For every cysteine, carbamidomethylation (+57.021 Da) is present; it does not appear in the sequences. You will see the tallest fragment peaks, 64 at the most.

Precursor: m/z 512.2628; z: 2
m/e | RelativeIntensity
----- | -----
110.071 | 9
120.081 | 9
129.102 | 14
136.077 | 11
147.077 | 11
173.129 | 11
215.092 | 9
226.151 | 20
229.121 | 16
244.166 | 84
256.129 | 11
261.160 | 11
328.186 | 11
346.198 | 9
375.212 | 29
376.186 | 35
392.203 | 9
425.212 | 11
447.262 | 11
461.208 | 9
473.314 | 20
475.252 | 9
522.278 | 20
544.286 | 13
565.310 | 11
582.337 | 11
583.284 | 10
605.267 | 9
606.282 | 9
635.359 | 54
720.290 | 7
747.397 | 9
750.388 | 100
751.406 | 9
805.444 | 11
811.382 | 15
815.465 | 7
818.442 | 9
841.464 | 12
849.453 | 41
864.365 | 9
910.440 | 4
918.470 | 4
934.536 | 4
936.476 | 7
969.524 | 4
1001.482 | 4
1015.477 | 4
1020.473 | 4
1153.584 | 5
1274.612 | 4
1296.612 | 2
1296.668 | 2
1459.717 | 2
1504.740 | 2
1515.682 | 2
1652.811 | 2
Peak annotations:
* 750.388 = y6
* 244.166 = y2
* 635.359 = y5
* 849.453 = y7
* 376.186 = internal DLF
* 375.212 = y3
* 522.278 = y4
* 229.121 = internal DL
* 129.102 = y1-H2O
* 261.160 = internal LF
* 256.129 = b3-H2O
* 147.077 = a2
* 328.186 = internal VDL
* 120.081 = imm. F
* 392.203 = internal LFM
* 936.476 = y8
* 918.470 = y8-H2O
Top hit: SSVDLFMPK
Estimated confidence: 99%
PTMs: none; Elemental formula: C46H74N10O14S; Theoretical neutral mass: 1022.5107 Da; Precursor mass error: +0.4 ppm; Intensity explained: 59%; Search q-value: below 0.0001; Precursor neutral mass: 1022.511 Da

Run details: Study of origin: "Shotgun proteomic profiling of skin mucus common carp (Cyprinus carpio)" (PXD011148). Source organism: Cyprinus carpio. Sample conditions: material: skin mucus; treatment: non-exposed control; group: non-exposed control. Proteolysis was carried out with trypsin. The data come from TripleTOF 5600.